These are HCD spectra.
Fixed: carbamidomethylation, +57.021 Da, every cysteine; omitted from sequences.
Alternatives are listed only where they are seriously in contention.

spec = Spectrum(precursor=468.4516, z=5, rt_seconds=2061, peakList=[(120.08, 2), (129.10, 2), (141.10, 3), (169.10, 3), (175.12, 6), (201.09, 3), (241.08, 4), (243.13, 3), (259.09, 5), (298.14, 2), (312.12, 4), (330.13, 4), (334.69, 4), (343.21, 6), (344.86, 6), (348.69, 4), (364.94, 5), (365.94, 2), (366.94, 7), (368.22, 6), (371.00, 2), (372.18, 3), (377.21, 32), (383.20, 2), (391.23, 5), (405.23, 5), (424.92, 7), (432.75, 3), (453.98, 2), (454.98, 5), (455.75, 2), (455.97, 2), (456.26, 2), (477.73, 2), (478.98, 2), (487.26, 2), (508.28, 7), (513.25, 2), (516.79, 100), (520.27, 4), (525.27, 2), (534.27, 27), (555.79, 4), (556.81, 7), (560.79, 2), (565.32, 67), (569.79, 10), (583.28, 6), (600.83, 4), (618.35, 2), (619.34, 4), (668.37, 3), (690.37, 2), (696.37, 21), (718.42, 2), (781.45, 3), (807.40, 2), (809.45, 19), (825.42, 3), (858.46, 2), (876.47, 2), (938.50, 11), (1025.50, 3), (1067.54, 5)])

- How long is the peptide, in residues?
  Number of residues: 21.

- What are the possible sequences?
  PEREALLEEAAPPAEVHRPAR
Confidence: almost certain

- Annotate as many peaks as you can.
  int AP-CO at 141.10, int AP at 169.10, y1 at 175.12, int EA at 201.09, int EE-H2O at 241.08, int LE at 243.13, int EE at 259.09, int PAE at 298.14, int EEA-H2O at 312.12, int EEA at 330.13, y3 at 343.21, y9+++ at 344.86, b6++ at 348.69, y6++ at 368.22, int LEE at 372.18, y10+++ at 377.21, b3 at 383.20, b7++ at 405.23, y7++ at 432.75, y9-NH3++ at 508.28, y9++ at 516.79, b9-H2O++ at 525.27, b9++ at 534.27, y10-NH3++ at 556.81, b10-H2O++ at 560.79, y10++ at 565.32, b10++ at 569.79, b5 at 583.28, y11++ at 600.83, y5-NH3 at 619.34, a6 at 668.37, int PAEVHR at 690.37, b6 at 696.37, y6-NH3 at 718.42, a7 at 781.45, b7 at 809.45, b8 at 938.50, b9 at 1067.54

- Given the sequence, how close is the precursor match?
  From the calculated m/z, 468.4511, an error of +1.1 ppm follows.

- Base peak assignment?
  m/z 516.79 is y9++: the last 9 residues (PAEVHRPAR), charge 2+.

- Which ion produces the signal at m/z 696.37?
  That peak, m/z 696.37, is b6: the first 6 residues (PEREAL), charge 1+.